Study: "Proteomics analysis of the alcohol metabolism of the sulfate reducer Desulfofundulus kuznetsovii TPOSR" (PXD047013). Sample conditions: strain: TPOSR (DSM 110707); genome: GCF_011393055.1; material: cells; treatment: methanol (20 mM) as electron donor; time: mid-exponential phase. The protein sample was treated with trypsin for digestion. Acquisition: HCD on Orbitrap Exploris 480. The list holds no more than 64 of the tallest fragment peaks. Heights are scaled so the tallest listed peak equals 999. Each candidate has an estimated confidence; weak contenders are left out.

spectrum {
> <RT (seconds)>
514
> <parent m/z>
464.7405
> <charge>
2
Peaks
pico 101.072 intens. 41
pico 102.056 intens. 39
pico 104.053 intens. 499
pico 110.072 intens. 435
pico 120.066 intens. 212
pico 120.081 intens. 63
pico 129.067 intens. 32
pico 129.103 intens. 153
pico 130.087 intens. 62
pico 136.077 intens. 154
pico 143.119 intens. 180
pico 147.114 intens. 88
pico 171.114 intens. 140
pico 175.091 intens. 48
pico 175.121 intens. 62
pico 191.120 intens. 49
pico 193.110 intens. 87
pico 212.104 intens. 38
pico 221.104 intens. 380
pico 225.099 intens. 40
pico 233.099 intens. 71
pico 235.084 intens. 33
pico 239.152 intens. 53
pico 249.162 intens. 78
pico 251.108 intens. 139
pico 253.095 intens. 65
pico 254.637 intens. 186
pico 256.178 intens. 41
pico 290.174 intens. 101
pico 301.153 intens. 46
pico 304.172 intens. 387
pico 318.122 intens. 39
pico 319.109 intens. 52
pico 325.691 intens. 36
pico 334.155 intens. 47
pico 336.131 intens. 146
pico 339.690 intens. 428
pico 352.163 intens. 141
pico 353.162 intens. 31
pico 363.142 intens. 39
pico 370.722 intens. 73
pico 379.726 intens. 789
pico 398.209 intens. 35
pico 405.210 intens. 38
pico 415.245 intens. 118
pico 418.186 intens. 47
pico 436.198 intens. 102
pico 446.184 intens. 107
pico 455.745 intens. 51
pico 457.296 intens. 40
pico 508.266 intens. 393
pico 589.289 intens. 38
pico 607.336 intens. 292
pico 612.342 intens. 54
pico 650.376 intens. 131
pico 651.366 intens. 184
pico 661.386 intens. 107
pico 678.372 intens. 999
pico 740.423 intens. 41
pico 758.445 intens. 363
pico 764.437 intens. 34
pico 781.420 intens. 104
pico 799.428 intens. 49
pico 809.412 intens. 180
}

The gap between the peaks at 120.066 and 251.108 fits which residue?
They sit 131.042 apart, and that matches methionine (M) (residue mass 131.040).

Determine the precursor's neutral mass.
With 1.00728 as the proton mass, (m/z − 1.00728) × 2 = 927.466 Da.

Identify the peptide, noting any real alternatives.
1) VRHDVAMT, 0.95

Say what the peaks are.
678.372 → b6
104.053 → Imm-M
110.072 → Imm-H
339.690 → b6^2
508.266 → b4
304.172 → b5^2
607.336 → b5
120.066 → y1
254.637 → b4^2
809.412 → b7
143.119 → internal VA-CO
352.163 → internal HDV
171.114 → internal VA
251.108 → y2
650.376 → a6
781.420 → a7
233.099 → y2-H2O
253.095 → internal HD
239.152 → b2-NH3
256.178 → b2
225.099 → internal HD-CO
102.056 → y1-H2O
405.210 → b7^2

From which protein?
Lon protease (lon, A0A6N7IU47, Desulfofundulus thermobenzoicus), residues 694 to 701; it is shared, with other genes numbering 1.